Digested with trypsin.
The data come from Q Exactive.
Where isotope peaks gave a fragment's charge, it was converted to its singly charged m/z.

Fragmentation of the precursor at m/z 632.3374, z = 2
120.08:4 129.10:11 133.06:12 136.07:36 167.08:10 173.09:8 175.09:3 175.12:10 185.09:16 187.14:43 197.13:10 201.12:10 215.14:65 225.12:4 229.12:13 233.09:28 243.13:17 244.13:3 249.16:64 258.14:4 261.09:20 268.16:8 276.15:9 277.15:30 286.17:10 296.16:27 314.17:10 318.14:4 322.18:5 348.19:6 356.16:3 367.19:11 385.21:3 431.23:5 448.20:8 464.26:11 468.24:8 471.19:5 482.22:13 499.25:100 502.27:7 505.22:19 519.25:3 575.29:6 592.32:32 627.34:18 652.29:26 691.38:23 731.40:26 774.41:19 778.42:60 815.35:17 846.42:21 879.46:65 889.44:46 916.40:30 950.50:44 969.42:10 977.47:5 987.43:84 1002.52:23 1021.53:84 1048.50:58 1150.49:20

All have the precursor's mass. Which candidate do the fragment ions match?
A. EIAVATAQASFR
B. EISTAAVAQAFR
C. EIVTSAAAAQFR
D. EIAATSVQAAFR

The answer is D, EIAATSVQAAFR. The matched b and y ions number 6 for A, 6 for B, 5 for C and 12 for D.

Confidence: 99%
Ions assigned: {"175.12": "y1", "322.18": "y2", "464.26": "y4", "592.32": "y5", "691.38": "y6", "778.42": "y7", "879.46": "y8", "950.50": "y9", "1021.53": "y10", "243.13": "b2", "314.17": "b3", "385.21": "b4", "575.29": "y5-NH3", "431.23": "y8-H2O^2+", "502.27": "y10-H2O^2+", "225.12": "b2-H2O", "296.16": "b3-H2O", "367.19": "b4-H2O", "468.24": "b5-H2O", "215.14": "a2", "286.17": "a3", "244.13": "int. AAT", "120.08": "immonium F"}